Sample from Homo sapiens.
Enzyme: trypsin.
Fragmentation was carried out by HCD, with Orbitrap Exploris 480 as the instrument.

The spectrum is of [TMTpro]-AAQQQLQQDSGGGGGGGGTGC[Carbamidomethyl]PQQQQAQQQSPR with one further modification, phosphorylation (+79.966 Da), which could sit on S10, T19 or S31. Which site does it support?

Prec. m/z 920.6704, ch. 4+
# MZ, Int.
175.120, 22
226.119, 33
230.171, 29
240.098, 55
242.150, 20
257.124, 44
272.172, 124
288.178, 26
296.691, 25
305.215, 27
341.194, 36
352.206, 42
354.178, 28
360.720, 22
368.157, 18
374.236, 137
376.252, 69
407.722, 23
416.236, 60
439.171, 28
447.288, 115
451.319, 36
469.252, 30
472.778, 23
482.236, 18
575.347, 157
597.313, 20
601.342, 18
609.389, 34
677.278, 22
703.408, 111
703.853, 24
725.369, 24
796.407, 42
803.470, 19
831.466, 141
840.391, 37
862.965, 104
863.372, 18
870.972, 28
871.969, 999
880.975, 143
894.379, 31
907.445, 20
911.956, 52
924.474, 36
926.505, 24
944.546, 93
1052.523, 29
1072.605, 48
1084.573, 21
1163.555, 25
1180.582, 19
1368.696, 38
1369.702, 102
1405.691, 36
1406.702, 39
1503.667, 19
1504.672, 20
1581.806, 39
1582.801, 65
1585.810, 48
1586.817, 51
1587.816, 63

Supporting ion data: y3+ at 439.171, y7+ at 894.379 and y12+ at 1503.667. Fit: S31, not T19. For y3+ at 439.171, y7+ at 894.379 and y12+ at 1503.667, S31 gives a match and placement on S10 gives none. The modification sits at S31, so the peptide is [TMTpro]-AAQQQLQQDSGGGGGGGGTGC[Carbamidomethyl]PQQQQAQQQS[Phospho]PR.

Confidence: 0.99
Peak annotations: b3+ (575.347), b5+ (831.466), y2+ (272.172), b2+ (447.288), b4+ (703.408), b6+ (944.546), b1+ (376.252), b7+ (1072.605), y7-H3PO4+ (796.407), y12-H3PO4+ iso1 (1406.702), y8-H3PO4+ (924.474), y12-H3PO4+ (1405.691), y3-H3PO4+ (341.194), y7+ (894.379), y4-H3PO4+ (469.252), y9-H3PO4+ (1052.523), y3+ (439.171), PQQ internal (354.178), cleaved tag (305.215), y6-H3PO4+ (725.369), y5-H2O+ (677.278), y1+ (175.120), y12+ iso1 (1504.672), y5-H3PO4+ (597.313), y10-H3PO4+ (1180.582), a5+ (803.470), y12+ (1503.667), PQQQ internal (482.236)